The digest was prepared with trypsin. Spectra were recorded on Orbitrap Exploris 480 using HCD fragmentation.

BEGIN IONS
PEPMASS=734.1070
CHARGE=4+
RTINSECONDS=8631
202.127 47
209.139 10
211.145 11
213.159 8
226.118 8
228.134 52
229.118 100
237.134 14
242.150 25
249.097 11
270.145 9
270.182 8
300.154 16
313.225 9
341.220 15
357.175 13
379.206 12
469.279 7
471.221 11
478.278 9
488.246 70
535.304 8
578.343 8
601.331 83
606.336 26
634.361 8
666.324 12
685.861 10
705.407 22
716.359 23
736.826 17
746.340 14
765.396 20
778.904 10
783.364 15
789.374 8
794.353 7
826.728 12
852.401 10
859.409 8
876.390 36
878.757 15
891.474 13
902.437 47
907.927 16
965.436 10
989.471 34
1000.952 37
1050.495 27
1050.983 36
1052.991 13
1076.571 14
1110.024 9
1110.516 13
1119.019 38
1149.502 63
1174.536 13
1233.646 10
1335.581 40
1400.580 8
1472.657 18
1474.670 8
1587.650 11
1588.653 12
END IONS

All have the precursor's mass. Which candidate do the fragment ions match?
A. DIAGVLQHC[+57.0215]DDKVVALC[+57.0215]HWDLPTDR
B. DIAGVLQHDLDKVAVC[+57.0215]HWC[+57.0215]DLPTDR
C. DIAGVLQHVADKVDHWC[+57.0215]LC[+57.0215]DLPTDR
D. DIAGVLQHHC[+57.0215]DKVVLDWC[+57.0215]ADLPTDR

DIAGVLQHVADKVDHWC[+57.0215]LC[+57.0215]DLPTDR, choice C.

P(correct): 99%
Peak annotations:
- 209.139: internal-HV-CO
- 211.145: internal-LP
- 213.159: internal-VL
- 228.134: internal-AGV
- 229.118: b2+
- 237.134: internal-HV
- 242.150: internal-LQ
- 270.182: internal-GVL
- 300.154: b3+
- 341.220: internal-VLQ
- 357.175: b4+
- 379.206: internal-LQH
- 471.221: y4-NH3+
- 478.278: internal-VLQH
- 488.246: y4+
- 601.331: y5+
- 716.359: y6+
- 736.826: y11++
- 746.340: y18+++
- 826.728: y20+++
- 876.390: y7+
- 878.757: y22+++
- 902.437: y23+++
- 907.927: y14++
- 965.436: y15++
- 989.471: y8+
- 1000.952: y16++
- 1050.495: y17++
- 1110.024: y18-H2O++
- 1110.516: y18-NH3++
- 1119.019: y18++
- 1149.502: y9+
- 1174.536: y19-NH3++
- 1335.581: y10+
- 1472.657: y11+
- 1587.650: y12+
- 1588.653: y12+ iso1